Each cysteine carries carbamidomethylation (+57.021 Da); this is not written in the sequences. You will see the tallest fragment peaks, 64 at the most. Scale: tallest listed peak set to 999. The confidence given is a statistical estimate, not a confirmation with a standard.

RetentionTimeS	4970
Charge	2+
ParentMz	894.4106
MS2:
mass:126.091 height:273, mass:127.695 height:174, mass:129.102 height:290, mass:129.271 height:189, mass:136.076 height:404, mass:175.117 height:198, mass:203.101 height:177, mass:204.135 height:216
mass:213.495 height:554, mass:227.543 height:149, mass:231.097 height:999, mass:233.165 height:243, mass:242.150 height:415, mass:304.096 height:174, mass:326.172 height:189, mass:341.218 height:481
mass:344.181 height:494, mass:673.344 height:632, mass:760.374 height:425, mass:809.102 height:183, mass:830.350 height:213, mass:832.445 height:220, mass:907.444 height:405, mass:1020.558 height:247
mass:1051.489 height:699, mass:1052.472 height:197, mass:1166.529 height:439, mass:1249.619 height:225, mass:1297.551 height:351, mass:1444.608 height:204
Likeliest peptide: TELFMDSGFSPLCQR (very high)
Chemical formula: C77H118N20O25S2; Calculated monoisotopic mass: 1786.8018 Da; Mass error: +2.7 ppm; Intensity explained: 52%; Cleavages seen: 9 of 14; Protein's organism: Homo sapiens; Termini: one end was not made by the enzyme; Order not shown by the fragments: T1-E2, S7-G8, P11-Q14
Matched peaks: 175.117 -> y1; 673.344 -> y5; 760.374 -> y6; 907.444 -> y7; 1051.489 -> y9; 1166.529 -> y10; 1297.551 -> y11; 1444.608 -> y12; 231.097 -> b2; 344.181 -> b3; 326.172 -> b3-H2O; 203.101 -> a2

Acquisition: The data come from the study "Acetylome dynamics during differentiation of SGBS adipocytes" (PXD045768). The specimen is from Homo sapiens. Proteins were cut into peptides with trypsin. Mass spectrometer: Q Exactive HF.